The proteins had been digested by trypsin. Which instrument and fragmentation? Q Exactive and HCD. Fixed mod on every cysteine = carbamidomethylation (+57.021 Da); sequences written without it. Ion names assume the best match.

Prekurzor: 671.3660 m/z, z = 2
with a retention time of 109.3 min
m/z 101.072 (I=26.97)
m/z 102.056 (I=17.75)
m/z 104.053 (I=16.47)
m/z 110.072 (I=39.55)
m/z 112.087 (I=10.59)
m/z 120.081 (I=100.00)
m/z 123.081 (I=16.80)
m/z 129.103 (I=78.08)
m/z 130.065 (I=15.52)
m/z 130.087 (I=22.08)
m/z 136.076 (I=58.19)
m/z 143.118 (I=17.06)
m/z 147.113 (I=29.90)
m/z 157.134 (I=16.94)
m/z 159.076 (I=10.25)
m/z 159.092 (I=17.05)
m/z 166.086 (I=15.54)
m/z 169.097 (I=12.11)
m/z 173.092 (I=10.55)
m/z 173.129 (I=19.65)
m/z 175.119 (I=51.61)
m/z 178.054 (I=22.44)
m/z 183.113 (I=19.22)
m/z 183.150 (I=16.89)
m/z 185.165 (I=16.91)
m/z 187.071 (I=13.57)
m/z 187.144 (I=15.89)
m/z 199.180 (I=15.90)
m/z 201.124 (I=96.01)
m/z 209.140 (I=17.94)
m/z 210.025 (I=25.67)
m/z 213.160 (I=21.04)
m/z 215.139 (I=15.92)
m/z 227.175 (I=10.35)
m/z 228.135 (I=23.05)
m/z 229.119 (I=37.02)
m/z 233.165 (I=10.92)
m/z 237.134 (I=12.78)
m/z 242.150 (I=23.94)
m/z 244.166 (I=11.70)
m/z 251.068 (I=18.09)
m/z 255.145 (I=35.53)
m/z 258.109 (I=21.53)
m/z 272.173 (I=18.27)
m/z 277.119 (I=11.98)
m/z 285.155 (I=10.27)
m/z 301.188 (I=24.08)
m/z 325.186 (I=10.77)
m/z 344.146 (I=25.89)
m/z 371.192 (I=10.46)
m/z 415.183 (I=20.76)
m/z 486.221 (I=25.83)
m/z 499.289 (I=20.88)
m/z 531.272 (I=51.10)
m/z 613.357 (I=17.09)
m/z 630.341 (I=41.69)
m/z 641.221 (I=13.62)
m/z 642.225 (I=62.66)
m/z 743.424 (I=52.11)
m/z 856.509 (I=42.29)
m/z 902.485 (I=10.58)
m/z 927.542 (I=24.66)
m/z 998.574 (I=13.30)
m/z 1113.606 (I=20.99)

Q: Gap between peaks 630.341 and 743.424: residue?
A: Taking the difference yields 113.083, in agreement with leucine or isoleucine (L/I), residue mass 113.084.

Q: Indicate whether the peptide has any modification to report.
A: No.

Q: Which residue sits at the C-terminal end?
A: R, arginine.

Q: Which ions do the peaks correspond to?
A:
y1 +R	175.119
y2 +P	272.173
y5 +GAM	531.272
y6 +V	630.341
y7 +L	743.424
y8 +I	856.509
y9 +A	927.542
y11 +DA	1113.606
b2 +DI	229.119
b3 +D	344.146
b4 +A	415.183
b5 +A	486.221
y2-NH3	255.145
a2	201.124
int. VGA	228.135
int. DAA	258.109
int. IDAA	371.192
imm. M	104.053
imm. R-NH3	112.087

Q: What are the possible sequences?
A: DIDAAILVGAMPR
Reliability: very strong

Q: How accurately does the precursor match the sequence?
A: Using the theoretical m/z of 671.3634, one obtains an error of +3.9 ppm.

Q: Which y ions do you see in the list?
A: y1, y2, y5, y6, y7, y8, y9 and y11.

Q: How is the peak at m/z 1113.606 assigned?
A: The peak at m/z 1113.606 is assigned to y11, which represents the last 11 residues (DAAILVGAMPR), charge 1+.